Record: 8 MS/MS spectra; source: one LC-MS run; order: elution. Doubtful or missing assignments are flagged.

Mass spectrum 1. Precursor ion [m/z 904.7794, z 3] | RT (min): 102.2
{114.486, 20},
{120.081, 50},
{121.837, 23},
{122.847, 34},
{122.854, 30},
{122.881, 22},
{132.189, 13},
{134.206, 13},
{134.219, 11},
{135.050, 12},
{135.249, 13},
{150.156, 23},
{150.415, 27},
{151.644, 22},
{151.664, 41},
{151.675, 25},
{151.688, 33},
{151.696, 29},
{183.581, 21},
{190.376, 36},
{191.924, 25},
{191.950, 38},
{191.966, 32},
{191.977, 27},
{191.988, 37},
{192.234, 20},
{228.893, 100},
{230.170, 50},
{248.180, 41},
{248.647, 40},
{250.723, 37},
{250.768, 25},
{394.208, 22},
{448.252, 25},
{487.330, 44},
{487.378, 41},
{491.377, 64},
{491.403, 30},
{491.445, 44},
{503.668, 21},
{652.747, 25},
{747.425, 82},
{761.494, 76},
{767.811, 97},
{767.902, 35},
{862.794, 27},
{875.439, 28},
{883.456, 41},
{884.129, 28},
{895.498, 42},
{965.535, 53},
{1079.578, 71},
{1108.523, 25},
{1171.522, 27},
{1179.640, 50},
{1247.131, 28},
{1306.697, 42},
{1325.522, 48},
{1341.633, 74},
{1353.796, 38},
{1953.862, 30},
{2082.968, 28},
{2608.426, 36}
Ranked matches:
  (tmt)-LFGAEFANVQPHSGSQANM(ox)AAYR with an M+1 precursor (about even)
Peak assignments:
{114.486, 20} <unknown>,
{120.081, 50} <imm. F>,
{121.837, 23} <unknown>,
{122.847, 34} <unknown>,
{122.854, 30} <unknown>,
{122.881, 22} <unknown>,
{132.189, 13} <unknown>,
{134.206, 13} <unknown>,
{134.219, 11} <unknown>,
{135.050, 12} <unknown>,
{135.249, 13} <unknown>,
{150.156, 23} <unknown>,
{150.415, 27} <unknown>,
{151.644, 22} <unknown>,
{151.664, 41} <unknown>,
{151.675, 25} <unknown>,
{151.688, 33} <unknown>,
{151.696, 29} <unknown>,
{183.581, 21} <unknown>,
{190.376, 36} <unknown>,
{191.924, 25} <unknown>,
{191.950, 38} <unknown>,
{191.966, 32} <unknown>,
{191.977, 27} <unknown>,
{191.988, 37} <unknown>,
{192.234, 20} <unknown>,
{228.893, 100} <unknown>,
{230.170, 50} <intact tag>,
{248.180, 41} <unknown>,
{248.647, 40} <unknown>,
{250.723, 37} <unknown>,
{250.768, 25} <unknown>,
{394.208, 22} <unknown>,
{448.252, 25} <unknown>,
{487.330, 44} <unknown>,
{487.378, 41} <unknown>,
{491.377, 64} <unknown>,
{491.403, 30} <unknown>,
{491.445, 44} <unknown>,
{503.668, 21} <unknown>,
{652.747, 25} <unknown>,
{747.425, 82} <b5>,
{761.494, 76} <unknown>,
{767.811, 97} <unknown>,
{767.902, 35} <unknown>,
{862.794, 27} <unknown>,
{875.439, 28} <unknown>,
{883.456, 41} <unknown>,
{884.129, 28} <unknown>,
{895.498, 42} <unknown>,
{965.535, 53} <b7>,
{1079.578, 71} <b8>,
{1108.523, 25} <unknown>,
{1171.522, 27} <y11>,
{1179.640, 50} <unknown>,
{1247.131, 28} <unknown>,
{1306.697, 42} <b10>,
{1325.522, 48} <unknown>,
{1341.633, 74} <y13-CH4SO>,
{1353.796, 38} <unknown>,
{1953.862, 30} <unknown>,
{2082.968, 28} <unknown>,
{2608.426, 36} <unknown>

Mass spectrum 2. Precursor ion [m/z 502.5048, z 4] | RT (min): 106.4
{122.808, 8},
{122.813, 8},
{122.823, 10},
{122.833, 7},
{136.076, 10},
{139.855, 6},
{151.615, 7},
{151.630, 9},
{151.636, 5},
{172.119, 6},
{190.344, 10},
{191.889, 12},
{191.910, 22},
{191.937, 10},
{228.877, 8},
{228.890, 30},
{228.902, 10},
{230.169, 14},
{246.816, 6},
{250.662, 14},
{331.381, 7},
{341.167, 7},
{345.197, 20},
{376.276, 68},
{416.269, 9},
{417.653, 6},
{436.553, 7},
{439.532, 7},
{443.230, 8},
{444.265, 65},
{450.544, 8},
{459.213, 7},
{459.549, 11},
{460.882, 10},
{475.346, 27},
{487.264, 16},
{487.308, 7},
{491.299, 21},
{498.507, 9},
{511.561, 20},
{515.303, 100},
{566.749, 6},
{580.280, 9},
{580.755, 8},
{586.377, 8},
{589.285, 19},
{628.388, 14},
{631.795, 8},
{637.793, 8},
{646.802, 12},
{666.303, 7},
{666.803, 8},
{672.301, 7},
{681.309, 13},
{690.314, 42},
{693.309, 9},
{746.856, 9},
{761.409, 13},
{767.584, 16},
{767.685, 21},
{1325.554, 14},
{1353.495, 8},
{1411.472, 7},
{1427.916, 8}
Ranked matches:
  (tmt)-DVALSDYEVGSEVK(tmt) + a calcium ion in place of two protons (+37.947 Da) (site open) (highly likely)
Peak assignments:
{122.808, 8} <unknown>,
{122.813, 8} <unknown>,
{122.823, 10} <unknown>,
{122.833, 7} <unknown>,
{136.076, 10} <imm. Y>,
{139.855, 6} <unknown>,
{151.615, 7} <unknown>,
{151.630, 9} <unknown>,
{151.636, 5} <unknown>,
{172.119, 6} <unknown>,
{190.344, 10} <unknown>,
{191.889, 12} <unknown>,
{191.910, 22} <unknown>,
{191.937, 10} <unknown>,
{228.877, 8} <unknown>,
{228.890, 30} <unknown>,
{228.902, 10} <unknown>,
{230.169, 14} <intact tag>,
{246.816, 6} <unknown>,
{250.662, 14} <unknown>,
{331.381, 7} <unknown>,
{341.167, 7} <unknown>,
{345.197, 20} <b1>,
{376.276, 68} <y1>,
{416.269, 9} <a2>,
{417.653, 6} <unknown>,
{436.553, 7} <unknown>,
{439.532, 7} <unknown>,
{443.230, 8} <y6++>,
{444.265, 65} <b2>,
{450.544, 8} <unknown>,
{459.213, 7} <unknown>,
{459.549, 11} <unknown>,
{460.882, 10} <unknown>,
{475.346, 27} <y2>,
{487.264, 16} <unknown>,
{487.308, 7} <a3>,
{491.299, 21} <unknown>,
{498.507, 9} <unknown>,
{511.561, 20} <unknown>,
{515.303, 100} <b3>,
{566.749, 6} <unknown>,
{580.280, 9} <y8-H2O++>,
{580.755, 8} <unknown>,
{586.377, 8} <unknown>,
{589.285, 19} <y8++>,
{628.388, 14} <b4>,
{631.795, 8} <unknown>,
{637.793, 8} <y9-H2O++>,
{646.802, 12} <y9++>,
{666.303, 7} <unknown>,
{666.803, 8} <unknown>,
{672.301, 7} <unknown>,
{681.309, 13} <y10-H2O++>,
{690.314, 42} <y10++>,
{693.309, 9} <unknown>,
{746.856, 9} <y11++>,
{761.409, 13} <unknown>,
{767.584, 16} <unknown>,
{767.685, 21} <unknown>,
{1325.554, 14} <unknown>,
{1353.495, 8} <unknown>,
{1411.472, 7} <unknown>,
{1427.916, 8} <unknown>

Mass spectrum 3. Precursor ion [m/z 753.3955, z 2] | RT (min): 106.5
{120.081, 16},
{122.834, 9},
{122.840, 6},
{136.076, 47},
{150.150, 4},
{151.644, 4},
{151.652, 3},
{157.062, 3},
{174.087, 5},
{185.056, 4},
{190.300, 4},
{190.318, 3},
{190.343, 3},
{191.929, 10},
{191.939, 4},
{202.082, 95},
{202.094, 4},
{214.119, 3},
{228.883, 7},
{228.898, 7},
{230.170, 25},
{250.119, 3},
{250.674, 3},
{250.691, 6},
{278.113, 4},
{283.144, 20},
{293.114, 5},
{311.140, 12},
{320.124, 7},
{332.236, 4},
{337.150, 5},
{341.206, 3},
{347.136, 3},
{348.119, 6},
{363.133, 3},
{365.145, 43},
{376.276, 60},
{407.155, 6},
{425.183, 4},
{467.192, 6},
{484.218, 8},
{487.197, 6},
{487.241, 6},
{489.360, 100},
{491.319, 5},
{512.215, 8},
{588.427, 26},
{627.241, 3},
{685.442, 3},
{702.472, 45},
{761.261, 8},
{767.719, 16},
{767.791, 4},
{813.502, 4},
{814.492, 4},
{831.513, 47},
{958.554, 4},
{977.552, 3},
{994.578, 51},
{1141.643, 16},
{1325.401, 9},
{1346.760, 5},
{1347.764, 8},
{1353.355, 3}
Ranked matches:
  SNYFYENVLK(tmt) (almost certain)
Peak assignments:
{120.081, 16} <imm. F>,
{122.834, 9} <unknown>,
{122.840, 6} <unknown>,
{136.076, 47} <imm. Y>,
{150.150, 4} <unknown>,
{151.644, 4} <unknown>,
{151.652, 3} <unknown>,
{157.062, 3} <unknown>,
{174.087, 5} <a2>,
{185.056, 4} <b2-NH3>,
{190.300, 4} <unknown>,
{190.318, 3} <unknown>,
{190.343, 3} <unknown>,
{191.929, 10} <unknown>,
{191.939, 4} <unknown>,
{202.082, 95} <b2>,
{202.094, 4} <unknown>,
{214.119, 3} <NV internal>,
{228.883, 7} <unknown>,
{228.898, 7} <unknown>,
{230.170, 25} <intact tag>,
{250.119, 3} <NY-CO internal>,
{250.674, 3} <unknown>,
{250.691, 6} <unknown>,
{278.113, 4} <NY internal>,
{283.144, 20} <YF-CO internal>,
{293.114, 5} <YE internal>,
{311.140, 12} <YF internal>,
{320.124, 7} <unknown>,
{332.236, 4} <unknown>,
{337.150, 5} <a3>,
{341.206, 3} <unknown>,
{347.136, 3} <b3-H2O>,
{348.119, 6} <b3-NH3>,
{363.133, 3} <unknown>,
{365.145, 43} <b3>,
{376.276, 60} <y1>,
{407.155, 6} <YEN internal>,
{425.183, 4} <NYF internal>,
{467.192, 6} <unknown>,
{484.218, 8} <a4>,
{487.197, 6} <unknown>,
{487.241, 6} <unknown>,
{489.360, 100} <y2>,
{491.319, 5} <unknown>,
{512.215, 8} <b4>,
{588.427, 26} <y3>,
{627.241, 3} <unknown>,
{685.442, 3} <y4-NH3>,
{702.472, 45} <y4>,
{761.261, 8} <unknown>,
{767.719, 16} <unknown>,
{767.791, 4} <unknown>,
{813.502, 4} <y5-H2O>,
{814.492, 4} <y5-NH3>,
{831.513, 47} <y5>,
{958.554, 4} <unknown>,
{977.552, 3} <y6-NH3>,
{994.578, 51} <y6>,
{1141.643, 16} <y7>,
{1325.401, 9} <unknown>,
{1346.760, 5} <unknown>,
{1347.764, 8} <unknown>,
{1353.355, 3} <unknown>

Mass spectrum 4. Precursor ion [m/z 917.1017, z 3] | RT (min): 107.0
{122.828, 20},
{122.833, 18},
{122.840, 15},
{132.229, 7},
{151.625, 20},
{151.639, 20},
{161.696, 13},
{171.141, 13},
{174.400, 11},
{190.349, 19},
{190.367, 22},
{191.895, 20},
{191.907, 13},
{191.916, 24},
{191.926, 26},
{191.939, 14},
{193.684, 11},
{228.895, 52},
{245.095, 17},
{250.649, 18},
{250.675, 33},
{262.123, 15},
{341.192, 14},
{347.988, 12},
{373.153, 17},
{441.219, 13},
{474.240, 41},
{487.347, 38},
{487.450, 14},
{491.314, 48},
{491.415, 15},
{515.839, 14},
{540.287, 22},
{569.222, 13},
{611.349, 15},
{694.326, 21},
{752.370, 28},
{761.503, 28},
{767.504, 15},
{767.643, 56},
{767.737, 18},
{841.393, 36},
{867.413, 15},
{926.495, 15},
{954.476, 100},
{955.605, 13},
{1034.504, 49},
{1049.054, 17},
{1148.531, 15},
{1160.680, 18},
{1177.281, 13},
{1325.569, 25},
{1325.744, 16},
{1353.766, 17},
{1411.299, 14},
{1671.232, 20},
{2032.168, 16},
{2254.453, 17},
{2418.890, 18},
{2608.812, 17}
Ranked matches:
  (tmt)-EN(deam)GYFLPM(ox)QFQNPANPDVHER (highly likely)
Peak assignments:
{122.828, 20} <unknown>,
{122.833, 18} <unknown>,
{122.840, 15} <unknown>,
{132.229, 7} <unknown>,
{151.625, 20} <unknown>,
{151.639, 20} <unknown>,
{161.696, 13} <unknown>,
{171.141, 13} <unknown>,
{174.400, 11} <unknown>,
{190.349, 19} <unknown>,
{190.367, 22} <unknown>,
{191.895, 20} <unknown>,
{191.907, 13} <unknown>,
{191.916, 24} <unknown>,
{191.926, 26} <unknown>,
{191.939, 14} <unknown>,
{193.684, 11} <unknown>,
{228.895, 52} <unknown>,
{245.095, 17} <unknown>,
{250.649, 18} <unknown>,
{250.675, 33} <unknown>,
{262.123, 15} <unknown>,
{341.192, 14} <unknown>,
{347.988, 12} <unknown>,
{373.153, 17} <PM(ox)Q internal>,
{441.219, 13} <y3>,
{474.240, 41} <b2>,
{487.347, 38} <unknown>,
{487.450, 14} <unknown>,
{491.314, 48} <unknown>,
{491.415, 15} <unknown>,
{515.839, 14} <unknown>,
{540.287, 22} <y4>,
{569.222, 13} <unknown>,
{611.349, 15} <unknown>,
{694.326, 21} <b4>,
{752.370, 28} <y6>,
{761.503, 28} <unknown>,
{767.504, 15} <unknown>,
{767.643, 56} <unknown>,
{767.737, 18} <unknown>,
{841.393, 36} <b5>,
{867.413, 15} <unknown>,
{926.495, 15} <unknown>,
{954.476, 100} <b6>,
{955.605, 13} <unknown>,
{1034.504, 49} <y9>,
{1049.054, 17} <unknown>,
{1148.531, 15} <y10>,
{1160.680, 18} <unknown>,
{1177.281, 13} <unknown>,
{1325.569, 25} <unknown>,
{1325.744, 16} <unknown>,
{1353.766, 17} <unknown>,
{1411.299, 14} <unknown>,
{1671.232, 20} <unknown>,
{2032.168, 16} <unknown>,
{2254.453, 17} <unknown>,
{2418.890, 18} <unknown>,
{2608.812, 17} <unknown>

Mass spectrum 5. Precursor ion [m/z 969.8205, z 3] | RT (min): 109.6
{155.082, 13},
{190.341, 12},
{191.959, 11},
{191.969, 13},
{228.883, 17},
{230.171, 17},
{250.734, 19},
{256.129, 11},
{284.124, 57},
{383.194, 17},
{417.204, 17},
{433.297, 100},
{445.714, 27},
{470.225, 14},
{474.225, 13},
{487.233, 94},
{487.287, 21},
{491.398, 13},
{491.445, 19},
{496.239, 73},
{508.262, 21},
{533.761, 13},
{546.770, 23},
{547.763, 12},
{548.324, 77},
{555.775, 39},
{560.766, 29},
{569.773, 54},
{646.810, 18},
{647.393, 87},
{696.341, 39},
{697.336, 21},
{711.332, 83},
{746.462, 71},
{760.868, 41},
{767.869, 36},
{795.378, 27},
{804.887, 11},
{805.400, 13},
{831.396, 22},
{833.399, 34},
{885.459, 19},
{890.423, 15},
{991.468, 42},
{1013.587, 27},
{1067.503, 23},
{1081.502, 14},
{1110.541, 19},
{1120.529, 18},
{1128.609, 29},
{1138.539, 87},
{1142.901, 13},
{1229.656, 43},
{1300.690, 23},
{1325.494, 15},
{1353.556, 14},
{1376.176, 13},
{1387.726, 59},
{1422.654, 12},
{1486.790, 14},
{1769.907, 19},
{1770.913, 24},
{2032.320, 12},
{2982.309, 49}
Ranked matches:
  (tmt)-YDSTHGTFPGEVSATDN(-nh3)GIVVDGK(tmt) (more likely than not)
Peak assignments:
{155.082, 13} <PG internal>,
{190.341, 12} <unknown>,
{191.959, 11} <unknown>,
{191.969, 13} <unknown>,
{228.883, 17} <unknown>,
{230.171, 17} <intact tag>,
{250.734, 19} <unknown>,
{256.129, 11} <unknown>,
{284.124, 57} <PGE internal>,
{383.194, 17} <PGEV internal>,
{417.204, 17} <b5++>,
{433.297, 100} <y2>,
{445.714, 27} <b6++>,
{470.225, 14} <PGEVS internal>,
{474.225, 13} <unknown>,
{487.233, 94} <b7-H2O++>,
{487.287, 21} <unknown>,
{491.398, 13} <unknown>,
{491.445, 19} <unknown>,
{496.239, 73} <b7++>,
{508.262, 21} <b2>,
{533.761, 13} <unknown>,
{546.770, 23} <unknown>,
{547.763, 12} <unknown>,
{548.324, 77} <y3>,
{555.775, 39} <unknown>,
{560.766, 29} <b8-H2O++>,
{569.773, 54} <b8++>,
{646.810, 18} <b10++>,
{647.393, 87} <y4>,
{696.341, 39} <b4>,
{697.336, 21} <unknown>,
{711.332, 83} <b11++>,
{746.462, 71} <y5>,
{760.868, 41} <b12++>,
{767.869, 36} <unknown>,
{795.378, 27} <b13-H2O++>,
{804.887, 11} <unknown>,
{805.400, 13} <a5>,
{831.396, 22} <unknown>,
{833.399, 34} <b5>,
{885.459, 19} <y16++>,
{890.423, 15} <b6>,
{991.468, 42} <b7>,
{1013.587, 27} <y8>,
{1067.503, 23} <unknown>,
{1081.502, 14} <b19++>,
{1110.541, 19} <a8>,
{1120.529, 18} <b8-H2O>,
{1128.609, 29} <y9>,
{1138.539, 87} <b8>,
{1142.901, 13} <unknown>,
{1229.656, 43} <y10>,
{1300.690, 23} <y11>,
{1325.494, 15} <unknown>,
{1353.556, 14} <unknown>,
{1376.176, 13} <unknown>,
{1387.726, 59} <y12>,
{1422.654, 12} <unknown>,
{1486.790, 14} <y13>,
{1769.907, 19} <y16>,
{1770.913, 24} <y16 M+1>,
{2032.320, 12} <unknown>,
{2982.309, 49} <unknown>

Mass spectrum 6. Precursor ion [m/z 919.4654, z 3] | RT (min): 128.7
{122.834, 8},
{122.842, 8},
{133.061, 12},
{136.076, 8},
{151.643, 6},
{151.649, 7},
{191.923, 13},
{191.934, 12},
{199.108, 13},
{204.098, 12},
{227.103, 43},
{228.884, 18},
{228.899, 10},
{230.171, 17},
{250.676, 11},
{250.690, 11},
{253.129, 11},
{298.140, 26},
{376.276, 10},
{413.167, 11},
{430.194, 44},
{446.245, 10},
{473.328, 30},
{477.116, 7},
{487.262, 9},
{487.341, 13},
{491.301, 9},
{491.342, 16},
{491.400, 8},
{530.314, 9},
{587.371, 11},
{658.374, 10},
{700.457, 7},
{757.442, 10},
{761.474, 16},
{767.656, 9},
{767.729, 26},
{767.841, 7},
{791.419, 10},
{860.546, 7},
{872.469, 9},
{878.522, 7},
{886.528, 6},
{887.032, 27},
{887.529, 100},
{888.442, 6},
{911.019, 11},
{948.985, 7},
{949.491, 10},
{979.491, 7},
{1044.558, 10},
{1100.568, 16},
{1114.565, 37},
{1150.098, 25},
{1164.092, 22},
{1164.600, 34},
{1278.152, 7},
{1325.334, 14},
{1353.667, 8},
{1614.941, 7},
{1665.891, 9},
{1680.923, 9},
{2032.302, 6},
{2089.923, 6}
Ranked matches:
  (tmt)-SNVQVDTAFYADSLRPAYVPEAN (highly likely)
Cleavage: one end was not made by the enzyme
Peak assignments:
{122.834, 8} <unknown>,
{122.842, 8} <unknown>,
{133.061, 12} <y1>,
{136.076, 8} <imm. Y>,
{151.643, 6} <unknown>,
{151.649, 7} <unknown>,
{191.923, 13} <unknown>,
{191.934, 12} <unknown>,
{199.108, 13} <unknown>,
{204.098, 12} <y2>,
{227.103, 43} <unknown>,
{228.884, 18} <unknown>,
{228.899, 10} <unknown>,
{230.171, 17} <intact tag>,
{250.676, 11} <unknown>,
{250.690, 11} <unknown>,
{253.129, 11} <unknown>,
{298.140, 26} <PEA internal>,
{376.276, 10} <unknown>,
{413.167, 11} <y4-NH3>,
{430.194, 44} <y4>,
{446.245, 10} <unknown>,
{473.328, 30} <unknown>,
{477.116, 7} <unknown>,
{487.262, 9} <unknown>,
{487.341, 13} <unknown>,
{491.301, 9} <unknown>,
{491.342, 16} <unknown>,
{491.400, 8} <unknown>,
{530.314, 9} <b3>,
{587.371, 11} <unknown>,
{658.374, 10} <b4>,
{700.457, 7} <unknown>,
{757.442, 10} <b5>,
{761.474, 16} <unknown>,
{767.656, 9} <unknown>,
{767.729, 26} <unknown>,
{767.841, 7} <unknown>,
{791.419, 10} <unknown>,
{860.546, 7} <unknown>,
{872.469, 9} <b6>,
{878.522, 7} <unknown>,
{886.528, 6} <unknown>,
{887.032, 27} <unknown>,
{887.529, 100} <unknown>,
{888.442, 6} <unknown>,
{911.019, 11} <unknown>,
{948.985, 7} <b15++>,
{949.491, 10} <b15++ M+1>,
{979.491, 7} <unknown>,
{1044.558, 10} <b8>,
{1100.568, 16} <unknown>,
{1114.565, 37} <b18++>,
{1150.098, 25} <unknown>,
{1164.092, 22} <b19++>,
{1164.600, 34} <b19++ M+1>,
{1278.152, 7} <unknown>,
{1325.334, 14} <unknown>,
{1353.667, 8} <unknown>,
{1614.941, 7} <unknown>,
{1665.891, 9} <unknown>,
{1680.923, 9} <unknown>,
{2032.302, 6} <unknown>,
{2089.923, 6} <unknown>

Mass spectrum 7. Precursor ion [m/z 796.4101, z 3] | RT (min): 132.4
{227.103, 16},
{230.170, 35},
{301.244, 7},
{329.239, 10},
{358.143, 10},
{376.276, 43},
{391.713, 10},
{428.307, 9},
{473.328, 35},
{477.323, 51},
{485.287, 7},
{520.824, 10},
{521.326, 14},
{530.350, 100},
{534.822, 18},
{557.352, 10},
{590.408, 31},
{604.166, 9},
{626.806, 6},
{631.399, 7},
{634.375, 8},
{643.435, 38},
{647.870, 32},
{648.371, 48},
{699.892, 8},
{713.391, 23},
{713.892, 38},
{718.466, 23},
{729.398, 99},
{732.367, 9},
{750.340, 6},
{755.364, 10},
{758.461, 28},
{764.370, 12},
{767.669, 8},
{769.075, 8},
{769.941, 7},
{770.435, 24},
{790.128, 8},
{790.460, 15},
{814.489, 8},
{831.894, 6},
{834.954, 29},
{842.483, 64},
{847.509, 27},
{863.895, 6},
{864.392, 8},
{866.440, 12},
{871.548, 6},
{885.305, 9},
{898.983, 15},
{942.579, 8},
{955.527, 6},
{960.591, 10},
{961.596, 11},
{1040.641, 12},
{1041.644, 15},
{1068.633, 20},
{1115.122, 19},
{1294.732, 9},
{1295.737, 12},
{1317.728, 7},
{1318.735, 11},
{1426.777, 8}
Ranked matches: no confident match

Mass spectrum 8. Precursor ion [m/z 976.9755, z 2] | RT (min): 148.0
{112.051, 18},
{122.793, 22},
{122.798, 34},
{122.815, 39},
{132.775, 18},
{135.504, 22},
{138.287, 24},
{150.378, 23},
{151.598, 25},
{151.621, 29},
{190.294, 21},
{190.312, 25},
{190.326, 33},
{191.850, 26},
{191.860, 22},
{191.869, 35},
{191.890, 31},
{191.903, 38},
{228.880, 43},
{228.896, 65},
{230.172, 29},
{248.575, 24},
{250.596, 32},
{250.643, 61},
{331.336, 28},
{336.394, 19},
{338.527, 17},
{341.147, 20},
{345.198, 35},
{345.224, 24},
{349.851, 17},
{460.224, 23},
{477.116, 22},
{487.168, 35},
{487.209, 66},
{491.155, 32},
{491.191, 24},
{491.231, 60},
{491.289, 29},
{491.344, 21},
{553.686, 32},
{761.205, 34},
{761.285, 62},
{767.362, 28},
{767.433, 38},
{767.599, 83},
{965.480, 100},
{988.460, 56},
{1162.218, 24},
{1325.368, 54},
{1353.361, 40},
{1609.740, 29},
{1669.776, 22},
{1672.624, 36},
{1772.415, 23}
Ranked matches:
  (tmt)-N(deam)DWLNDPFFNDLGR (about even)
Peak assignments:
{112.051, 18} <unknown>,
{122.793, 22} <unknown>,
{122.798, 34} <unknown>,
{122.815, 39} <unknown>,
{132.775, 18} <unknown>,
{135.504, 22} <unknown>,
{138.287, 24} <unknown>,
{150.378, 23} <unknown>,
{151.598, 25} <unknown>,
{151.621, 29} <unknown>,
{190.294, 21} <unknown>,
{190.312, 25} <unknown>,
{190.326, 33} <unknown>,
{191.850, 26} <unknown>,
{191.860, 22} <unknown>,
{191.869, 35} <unknown>,
{191.890, 31} <unknown>,
{191.903, 38} <unknown>,
{228.880, 43} <unknown>,
{228.896, 65} <unknown>,
{230.172, 29} <intact tag>,
{248.575, 24} <unknown>,
{250.596, 32} <unknown>,
{250.643, 61} <unknown>,
{331.336, 28} <unknown>,
{336.394, 19} <unknown>,
{338.527, 17} <unknown>,
{341.147, 20} <unknown>,
{345.198, 35} <b1>,
{345.224, 24} <y3>,
{349.851, 17} <unknown>,
{460.224, 23} <b2>,
{477.116, 22} <unknown>,
{487.168, 35} <unknown>,
{487.209, 66} <unknown>,
{491.155, 32} <unknown>,
{491.191, 24} <unknown>,
{491.231, 60} <unknown>,
{491.289, 29} <unknown>,
{491.344, 21} <unknown>,
{553.686, 32} <unknown>,
{761.205, 34} <unknown>,
{761.285, 62} <unknown>,
{767.362, 28} <unknown>,
{767.433, 38} <unknown>,
{767.599, 83} <unknown>,
{965.480, 100} <y8>,
{988.460, 56} <b6>,
{1162.218, 24} <unknown>,
{1325.368, 54} <unknown>,
{1353.361, 40} <unknown>,
{1609.740, 29} <unknown>,
{1669.776, 22} <unknown>,
{1672.624, 36} <unknown>,
{1772.415, 23} <unknown>

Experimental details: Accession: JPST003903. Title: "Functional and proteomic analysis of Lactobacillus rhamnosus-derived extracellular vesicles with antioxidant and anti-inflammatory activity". The sample analysed here came from Lacticaseibacillus rhamnosus. Sample conditions: strain: BS-Pro-8 (KCTC 15876BP); material: bacterial vesicles (extracellular vesicles and cell-derived vesicles, pooled); method: TMT 6-plex, nano-LC C18, Orbitrap Exploris 480; tmt channels: extracellular vesicles and cell-derived vesicles. Proteolysis was carried out with trypsin. These are HCD spectra.